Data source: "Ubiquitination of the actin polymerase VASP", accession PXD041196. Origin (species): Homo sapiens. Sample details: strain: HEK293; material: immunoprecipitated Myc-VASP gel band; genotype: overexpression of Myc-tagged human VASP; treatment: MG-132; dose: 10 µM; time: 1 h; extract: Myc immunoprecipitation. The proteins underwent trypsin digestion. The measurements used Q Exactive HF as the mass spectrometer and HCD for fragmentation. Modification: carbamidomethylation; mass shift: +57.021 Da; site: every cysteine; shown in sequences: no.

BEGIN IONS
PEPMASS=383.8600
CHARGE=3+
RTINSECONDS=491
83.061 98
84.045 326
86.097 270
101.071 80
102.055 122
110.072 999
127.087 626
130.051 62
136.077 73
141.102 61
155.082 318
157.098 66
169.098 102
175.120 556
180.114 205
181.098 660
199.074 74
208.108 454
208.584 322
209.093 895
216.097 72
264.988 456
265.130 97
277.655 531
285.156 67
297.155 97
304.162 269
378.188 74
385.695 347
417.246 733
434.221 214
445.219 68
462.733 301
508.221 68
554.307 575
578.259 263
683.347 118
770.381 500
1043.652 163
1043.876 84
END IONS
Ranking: {"QPGPSEHIER": "high"}
Elemental formula: C48H76N16O17 | Theoretical neutral mass: 1148.5574 Da | Mass error: +0.6 ppm | Matched intensity: 76% | Cleavages seen: 8 of 9 | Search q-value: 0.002 | Observed mass: 1148.558 Da | Peptide ends: one end was not made by the enzyme | Stretches of unproven order: Q1-P2
Annotated peaks:
- 84.045: imm E-H2O
- 86.097: imm L/I
- 101.071: a1+
- 102.055: imm E
- 110.072: imm H
- 127.087: int(PG-CO)
- 155.082: int(PG)
- 175.120: y1+
- 208.108: b2-H2O+
- 209.093: b2-NH3+
- 265.130: b3-H2O+
- 277.655: y4++
- 304.162: y2+
- 378.188: precursor-NH3+++
- 385.695: y6++
- 417.246: y3+
- 434.221: y7++
- 462.733: y8++
- 554.307: y4+
- 578.259: b6-H2O+
- 683.347: y5+
- 770.381: y6+